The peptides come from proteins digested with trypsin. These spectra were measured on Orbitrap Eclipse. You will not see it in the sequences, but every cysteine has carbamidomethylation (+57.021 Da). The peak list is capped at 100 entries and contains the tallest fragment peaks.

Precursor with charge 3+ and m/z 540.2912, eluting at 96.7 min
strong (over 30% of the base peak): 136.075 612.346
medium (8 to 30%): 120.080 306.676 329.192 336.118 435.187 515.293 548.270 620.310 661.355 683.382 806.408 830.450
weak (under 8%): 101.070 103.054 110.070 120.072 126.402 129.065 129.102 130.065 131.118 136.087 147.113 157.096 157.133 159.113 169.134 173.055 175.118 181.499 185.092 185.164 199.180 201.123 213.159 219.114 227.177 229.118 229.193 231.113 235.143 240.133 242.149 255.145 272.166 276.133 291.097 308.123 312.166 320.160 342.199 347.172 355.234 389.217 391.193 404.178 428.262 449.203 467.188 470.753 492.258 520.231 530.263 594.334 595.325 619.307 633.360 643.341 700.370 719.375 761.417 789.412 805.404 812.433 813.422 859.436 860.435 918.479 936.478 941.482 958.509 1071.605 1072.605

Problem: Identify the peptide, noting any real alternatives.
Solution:
1. DGYVLLQFAPSVGPR - 0.99

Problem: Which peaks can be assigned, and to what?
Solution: 612.346 = y6+, 136.075 = immonium Y, 120.080 = immonium F, 830.450 = y8+, 306.676 = y6++, 336.118 = b3+, 683.382 = y7+, 515.293 = y5+, 435.187 = b4+, 548.270 = b5+, 329.192 = y3+, 661.355 = b6+, 958.509 = y9+, 428.262 = y4+, 242.149 = internal-LQ, 175.118 = y1+, 312.166 = y3-NH3+, 470.753 = y9-H2O++, 199.180 = internal-LL-CO, 789.412 = b7+, 595.325 = y6-NH3+, 213.159 = internal-VL, 185.164 = internal-VL-CO, 530.263 = b5-H2O+, 936.478 = b8+, 941.482 = y9-NH3+, 594.334 = y6-H2O+, 355.234 = internal-LLQ, 101.070 = immonium Q, 276.133 = internal-QF, 227.177 = internal-LL, 389.217 = internal-LQF, 185.092 = internal-PS, 320.160 = internal-GYV, 812.433 = y8-H2O+, 129.102 = internal-VG-CO, 633.360 = a6+, 255.145 = y2-NH3+, 308.123 = a3+, 347.172 = internal-QFA, 219.114 = internal-FA, 918.479 = b8-H2O+, 813.422 = y8-NH3+, 157.096 = internal-VG, 761.417 = a7+, 643.341 = b6-H2O+, 342.199 = y7++, 173.055 = b2+